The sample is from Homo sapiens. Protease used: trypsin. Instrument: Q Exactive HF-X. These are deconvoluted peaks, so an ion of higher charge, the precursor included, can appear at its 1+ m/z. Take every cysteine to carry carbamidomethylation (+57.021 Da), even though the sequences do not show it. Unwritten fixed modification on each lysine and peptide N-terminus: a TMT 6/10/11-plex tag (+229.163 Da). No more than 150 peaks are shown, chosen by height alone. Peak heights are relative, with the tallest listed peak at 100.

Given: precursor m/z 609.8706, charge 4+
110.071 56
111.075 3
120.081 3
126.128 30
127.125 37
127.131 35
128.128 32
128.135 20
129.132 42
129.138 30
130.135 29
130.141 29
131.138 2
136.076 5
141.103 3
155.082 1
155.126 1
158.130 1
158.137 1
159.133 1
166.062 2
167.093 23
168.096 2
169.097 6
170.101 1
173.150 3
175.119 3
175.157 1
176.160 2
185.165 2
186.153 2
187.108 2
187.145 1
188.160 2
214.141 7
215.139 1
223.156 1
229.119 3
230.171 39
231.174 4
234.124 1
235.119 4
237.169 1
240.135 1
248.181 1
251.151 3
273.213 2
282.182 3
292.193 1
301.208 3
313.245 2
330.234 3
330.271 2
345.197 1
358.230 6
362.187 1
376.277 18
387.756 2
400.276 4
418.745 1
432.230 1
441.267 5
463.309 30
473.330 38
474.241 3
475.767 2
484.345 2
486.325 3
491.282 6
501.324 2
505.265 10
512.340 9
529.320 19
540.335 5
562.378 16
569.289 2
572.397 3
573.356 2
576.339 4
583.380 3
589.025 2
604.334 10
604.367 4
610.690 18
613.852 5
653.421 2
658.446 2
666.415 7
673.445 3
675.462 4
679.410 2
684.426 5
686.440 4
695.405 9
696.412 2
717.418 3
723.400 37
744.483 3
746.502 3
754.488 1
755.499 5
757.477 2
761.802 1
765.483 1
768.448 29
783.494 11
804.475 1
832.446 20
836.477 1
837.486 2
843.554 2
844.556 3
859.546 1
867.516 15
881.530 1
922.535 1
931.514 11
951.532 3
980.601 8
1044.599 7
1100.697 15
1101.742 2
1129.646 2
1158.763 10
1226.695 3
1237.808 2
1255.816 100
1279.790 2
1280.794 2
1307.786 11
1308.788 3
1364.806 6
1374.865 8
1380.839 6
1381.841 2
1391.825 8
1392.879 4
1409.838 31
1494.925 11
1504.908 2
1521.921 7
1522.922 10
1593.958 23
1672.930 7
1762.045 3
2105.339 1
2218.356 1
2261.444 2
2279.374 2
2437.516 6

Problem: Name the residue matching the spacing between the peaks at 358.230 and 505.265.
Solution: Gap: 147.035 | Match: methionine (M) with oxidation | Residue mass: 147.035

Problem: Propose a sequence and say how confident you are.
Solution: QM[Oxidation]VIDVLHPGKATVPK (confidence 99%)

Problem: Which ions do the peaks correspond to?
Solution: 376.277 y1+; 473.330 y2+; 237.169 y2++; 572.397 y3+; 673.445 y4+; 744.483 y5+; 1101.742 y6+; 1158.763 y7+; 1255.816 y8+; 1392.879 y9+; 358.230 b1+; 505.265 b2+; 604.334 b3+; 717.418 b4+; 832.446 b5+; 931.514 b6+; 1044.599 b7+; 1237.808 y8-H2O+; 1374.865 y9-H2O+; 441.267 b2-CH4SO+; 540.335 b3-CH4SO+; 653.421 b4-CH4SO+; 768.448 b5-CH4SO+; 867.516 b6-CH4SO+; 980.601 b7-CH4SO+; 330.234 a1+; 576.339 a3+; 486.325 internal GKA; 512.340 internal PGK; 583.380 internal PGKA; 684.426 internal PGKAT; 783.494 internal PGKATV; 110.071 Imm-H; 230.171 whole tag; 126.128 reporter; 127.125 reporter; 127.131 reporter; 128.128 reporter; 128.135 reporter; 129.132 reporter; 129.138 reporter; 130.135 reporter; 130.141 reporter; 131.138 reporter; 111.075 Imm-H 13C; 231.174 whole tag 13C